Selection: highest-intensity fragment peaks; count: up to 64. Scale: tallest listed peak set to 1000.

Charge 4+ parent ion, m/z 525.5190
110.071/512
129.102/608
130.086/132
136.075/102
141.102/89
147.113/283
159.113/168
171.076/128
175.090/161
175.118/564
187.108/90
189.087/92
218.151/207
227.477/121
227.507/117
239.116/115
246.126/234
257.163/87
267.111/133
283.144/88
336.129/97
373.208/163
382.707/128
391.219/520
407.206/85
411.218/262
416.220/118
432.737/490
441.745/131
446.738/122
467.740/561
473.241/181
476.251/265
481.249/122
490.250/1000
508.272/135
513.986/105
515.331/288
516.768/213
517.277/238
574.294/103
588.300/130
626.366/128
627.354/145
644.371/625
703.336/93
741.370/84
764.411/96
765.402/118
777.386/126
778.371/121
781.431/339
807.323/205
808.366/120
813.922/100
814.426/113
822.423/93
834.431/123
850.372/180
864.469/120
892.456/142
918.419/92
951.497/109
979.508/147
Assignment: TDKQPPEKPSHC[+57.0215]TIYVAK (high, 90%)
Formula: C92H147N25O29S | Error: -2.3 ppm | Intensity explained: 23% | Bond coverage: 7 of 17 | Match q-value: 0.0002
Fragment matches: 147.11 (y1), 218.15 (y2), 159.11 (y3++), 588.30 (y10++), 765.40 (y13++), 813.92 (y14++), 473.24 (b4), 703.34 (b12++), 129.10 (y1-H2O), 130.09 (y1-NH3), 778.37 (b7-H2O), 189.09 (a2), 110.07 (Imm-H), 136.08 (Imm-Y), 814.43 (y14++ isotope)

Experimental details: Sample organism: Bos taurus. The proteins were cleaved with trypsin. Note that the data were acquired on Q Exactive HF with HCD fragmentation.